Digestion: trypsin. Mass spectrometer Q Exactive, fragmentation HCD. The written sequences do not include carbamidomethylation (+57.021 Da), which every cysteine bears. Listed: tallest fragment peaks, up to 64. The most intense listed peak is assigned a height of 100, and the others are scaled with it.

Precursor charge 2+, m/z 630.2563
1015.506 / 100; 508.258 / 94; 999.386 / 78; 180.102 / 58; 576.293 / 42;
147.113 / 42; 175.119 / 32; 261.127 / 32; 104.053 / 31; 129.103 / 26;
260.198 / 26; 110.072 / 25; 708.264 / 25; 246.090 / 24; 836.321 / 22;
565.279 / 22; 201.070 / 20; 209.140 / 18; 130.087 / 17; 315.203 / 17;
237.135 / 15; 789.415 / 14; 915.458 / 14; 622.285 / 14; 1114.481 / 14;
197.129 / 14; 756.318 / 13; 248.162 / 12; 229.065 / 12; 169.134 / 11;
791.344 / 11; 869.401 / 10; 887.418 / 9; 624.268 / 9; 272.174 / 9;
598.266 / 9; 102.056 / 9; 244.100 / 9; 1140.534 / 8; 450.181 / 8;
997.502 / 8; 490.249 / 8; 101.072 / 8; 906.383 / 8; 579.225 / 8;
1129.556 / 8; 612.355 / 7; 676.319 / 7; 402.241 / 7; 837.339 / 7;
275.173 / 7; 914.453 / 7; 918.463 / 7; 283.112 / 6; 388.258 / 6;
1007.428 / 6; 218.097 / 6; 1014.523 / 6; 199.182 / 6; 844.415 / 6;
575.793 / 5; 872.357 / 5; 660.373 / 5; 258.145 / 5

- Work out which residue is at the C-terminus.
  That is arginine (R).

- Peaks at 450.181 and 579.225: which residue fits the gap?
  Subtraction gives 129.044, which matches the residue mass of glutamate (E) (129.043).

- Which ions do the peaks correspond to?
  [(101.072, "immonium Q"), (102.056, "immonium E"), (104.053, "immonium M"), (175.119, "y1"), (197.129, "b2-CH4SO"), (261.127, "b2"), (450.181, "y3"), (579.225, "y4"), (708.264, "y5"), (836.321, "y6"), (999.386, "y7")]

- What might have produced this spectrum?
  LM(ox)YQEECDR
ID confidence: 99%